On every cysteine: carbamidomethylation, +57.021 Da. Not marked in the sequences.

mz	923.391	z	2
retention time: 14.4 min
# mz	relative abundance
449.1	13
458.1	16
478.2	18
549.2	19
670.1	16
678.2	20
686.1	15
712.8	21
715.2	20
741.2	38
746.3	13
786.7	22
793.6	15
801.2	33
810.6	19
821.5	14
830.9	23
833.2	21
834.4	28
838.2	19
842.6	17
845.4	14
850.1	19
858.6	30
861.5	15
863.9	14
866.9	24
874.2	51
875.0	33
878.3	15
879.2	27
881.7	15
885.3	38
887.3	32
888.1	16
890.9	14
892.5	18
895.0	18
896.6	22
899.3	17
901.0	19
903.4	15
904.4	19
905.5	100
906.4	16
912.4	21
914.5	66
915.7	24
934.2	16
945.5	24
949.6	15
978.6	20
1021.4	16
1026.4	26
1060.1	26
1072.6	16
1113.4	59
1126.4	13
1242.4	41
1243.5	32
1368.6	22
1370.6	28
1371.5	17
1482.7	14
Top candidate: NMTEKESNSFAENGCK (confident)
PTMs: only the fixed ones
Calculated monoisotopic mass: 1844.7669 Da
Protein match: Lathosterol oxidase (Sc5d, O88822)
Species: Mus musculus
Measured neutral mass: 1844.767 Da
Residues whose order the peaks leave open: N1-M2, T3-E4, A11-E12, G14-K16
Annotation: b4-18 = 458.1; y4 = 478.2; y6 = 678.2; y12^2 = 686.1; b6-18 = 715.2; y14^2 = 801.2; y8 = 912.4; parent-18^2 = 914.5; b8 = 934.2; b9 = 1021.4; y9 = 1026.4; y10 = 1113.4; y11 = 1242.4; y11 M+1 = 1243.5; b12 = 1368.6; y12 = 1370.6; y12 M+1 = 1371.5; b13 = 1482.7

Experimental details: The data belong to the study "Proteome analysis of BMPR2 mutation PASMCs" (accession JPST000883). Sample origin: Mus musculus. Sample details: material: pulmonary artery smooth muscle cells; treatment: hypoxia. The protein sample was treated with trypsin for digestion. These spectra were measured on Orbitrap Fusion ETD. Expect fragment mass errors of up to 0.5 m/z.